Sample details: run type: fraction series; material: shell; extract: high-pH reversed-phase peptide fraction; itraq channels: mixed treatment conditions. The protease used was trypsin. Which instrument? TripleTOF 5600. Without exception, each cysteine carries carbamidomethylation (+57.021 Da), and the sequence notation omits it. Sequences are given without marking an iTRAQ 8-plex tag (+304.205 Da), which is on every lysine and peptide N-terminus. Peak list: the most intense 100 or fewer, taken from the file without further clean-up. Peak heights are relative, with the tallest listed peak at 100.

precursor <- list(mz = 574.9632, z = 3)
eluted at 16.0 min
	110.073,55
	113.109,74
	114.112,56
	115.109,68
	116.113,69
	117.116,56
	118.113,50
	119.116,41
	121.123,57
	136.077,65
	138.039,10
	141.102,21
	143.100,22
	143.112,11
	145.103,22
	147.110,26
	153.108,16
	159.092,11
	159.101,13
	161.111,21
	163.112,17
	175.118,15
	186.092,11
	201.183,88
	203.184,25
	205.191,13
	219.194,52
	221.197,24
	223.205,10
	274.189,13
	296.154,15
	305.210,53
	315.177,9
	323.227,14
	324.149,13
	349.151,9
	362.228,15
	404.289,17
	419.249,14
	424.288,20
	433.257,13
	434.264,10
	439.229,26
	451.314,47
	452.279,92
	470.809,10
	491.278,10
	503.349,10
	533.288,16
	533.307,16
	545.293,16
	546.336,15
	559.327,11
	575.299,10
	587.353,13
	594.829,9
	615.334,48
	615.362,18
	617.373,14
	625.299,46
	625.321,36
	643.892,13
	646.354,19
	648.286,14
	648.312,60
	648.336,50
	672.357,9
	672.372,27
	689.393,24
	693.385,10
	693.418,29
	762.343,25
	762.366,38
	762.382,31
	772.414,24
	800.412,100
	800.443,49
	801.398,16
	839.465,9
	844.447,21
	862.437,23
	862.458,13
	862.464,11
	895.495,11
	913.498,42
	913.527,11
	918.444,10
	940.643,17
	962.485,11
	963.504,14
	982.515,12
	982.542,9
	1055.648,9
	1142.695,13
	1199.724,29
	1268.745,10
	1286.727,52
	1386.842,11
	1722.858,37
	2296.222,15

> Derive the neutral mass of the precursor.
With 1.00728 as the proton mass, (m/z − 1.00728) × 3 = 1721.868 Da.

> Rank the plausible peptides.
GGNDITVHWYTR - 99%

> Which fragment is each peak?
113.109: reporter ion | 116.113: reporter ion | 115.109: reporter ion | 136.077: immonium Y | 121.123: reporter ion | 117.116: reporter ion | 114.112: reporter ion | 110.073: immonium H | 305.210: whole tag | 648.336: b4 | 118.113: reporter ion | 625.299: y4 | 119.116: reporter ion | 762.366: y5 | 439.229: y3 | 844.447: b6-18 | 533.307: b3 | 175.118: y1 | 362.228: b1 | 419.249: b2 | 862.458: b6 | 962.485: y7 | 159.092: immonium W

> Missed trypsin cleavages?
No.

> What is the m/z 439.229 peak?
Peak m/z 439.229 -> y3: the last 3 residues (YTR), charge 1+.

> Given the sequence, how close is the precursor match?
The error is -6.6 ppm relative to the theoretical m/z of 574.9670.